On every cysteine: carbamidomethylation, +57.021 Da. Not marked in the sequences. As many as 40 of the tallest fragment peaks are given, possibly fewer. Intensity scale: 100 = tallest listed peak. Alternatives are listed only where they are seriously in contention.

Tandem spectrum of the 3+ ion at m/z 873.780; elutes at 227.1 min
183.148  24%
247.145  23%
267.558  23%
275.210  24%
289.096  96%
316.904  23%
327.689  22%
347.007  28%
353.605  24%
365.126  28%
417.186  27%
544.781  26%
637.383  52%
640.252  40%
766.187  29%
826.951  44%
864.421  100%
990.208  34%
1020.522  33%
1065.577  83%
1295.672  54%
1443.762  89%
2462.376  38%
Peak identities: y_9 at 1065.577, y_11 at 1295.672, y_14++ at 826.951, b_5 at 640.252, b_3 at 365.126, y_2 at 275.210
What it could be:
1. GFCQFVLDPIFMVFDAVMNIKK: 90%
Modifications: only the fixed ones | Share of listed intensity explained: 28% | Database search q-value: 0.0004 | Protein match: Elongation factor 2 (eef-2, P29691) | Measured neutral mass: 2618.318 Da | Stretches of unproven order: G1-C3, Q4-F5, V6-D8, P9-F11, M12-V13, F14-I20

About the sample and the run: Source organism: Caenorhabditis elegans. Experimental condition: material: whole worms; extract: tryptic digest of worm lysate. Cleaved with trypsin. Instrument = Q Exactive.